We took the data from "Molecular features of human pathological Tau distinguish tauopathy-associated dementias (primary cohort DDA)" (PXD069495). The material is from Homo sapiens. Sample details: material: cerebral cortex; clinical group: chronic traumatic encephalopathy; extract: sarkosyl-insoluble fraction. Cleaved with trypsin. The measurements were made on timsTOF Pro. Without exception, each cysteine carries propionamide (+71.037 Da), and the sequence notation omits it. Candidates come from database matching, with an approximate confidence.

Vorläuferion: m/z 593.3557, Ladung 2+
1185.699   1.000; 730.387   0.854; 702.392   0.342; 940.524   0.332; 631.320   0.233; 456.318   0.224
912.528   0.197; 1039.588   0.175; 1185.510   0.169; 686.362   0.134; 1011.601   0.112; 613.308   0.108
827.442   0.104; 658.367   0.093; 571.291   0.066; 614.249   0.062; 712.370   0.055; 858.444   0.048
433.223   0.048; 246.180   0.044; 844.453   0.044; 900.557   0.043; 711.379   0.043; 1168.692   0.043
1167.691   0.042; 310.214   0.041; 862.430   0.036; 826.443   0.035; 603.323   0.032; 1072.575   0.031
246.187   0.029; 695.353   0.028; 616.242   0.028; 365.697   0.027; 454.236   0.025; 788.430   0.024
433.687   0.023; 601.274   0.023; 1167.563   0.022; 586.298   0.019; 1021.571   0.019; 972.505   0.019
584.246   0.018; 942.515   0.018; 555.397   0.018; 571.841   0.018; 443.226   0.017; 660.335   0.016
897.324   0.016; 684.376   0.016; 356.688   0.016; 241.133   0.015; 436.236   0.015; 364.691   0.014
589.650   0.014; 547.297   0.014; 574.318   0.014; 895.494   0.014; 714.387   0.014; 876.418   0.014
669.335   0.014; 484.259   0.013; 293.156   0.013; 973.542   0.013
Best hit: REFPTVPLVK
Confidence in the match: 99%
Modifications: none
Formula: C56H92N14O14
Calculated monoisotopic mass: 1184.6917 Da
Mass error: +4.3 ppm
Matched intensity: 74%
Source protein: UTP--glucose-1-phosphate uridylyltransferase (UGP2, Q16851)
Protein's organism: Homo sapiens
Order taken from the database: R1-E2, P4-T5
Peak annotations:
- parent, 1185.699
- b(6), 730.387
- a(6), 702.392
- b(8), 940.524
- b(5), 631.320
- y(4), 456.318
- a(8), 912.528
- b(9), 1039.588
- y(9)-H2O, 1011.601
- b(5)-H2O, 613.308
- b(7), 827.442
- b(6)-H2O, 712.370
- b(3), 433.223
- y(2), 246.180
- y(8), 900.557
- int(VPL), 310.214
- a(5), 603.323
- b(6)++, 365.697
- b(9)-H2O, 1021.571
- b(6)-H2O++, 356.688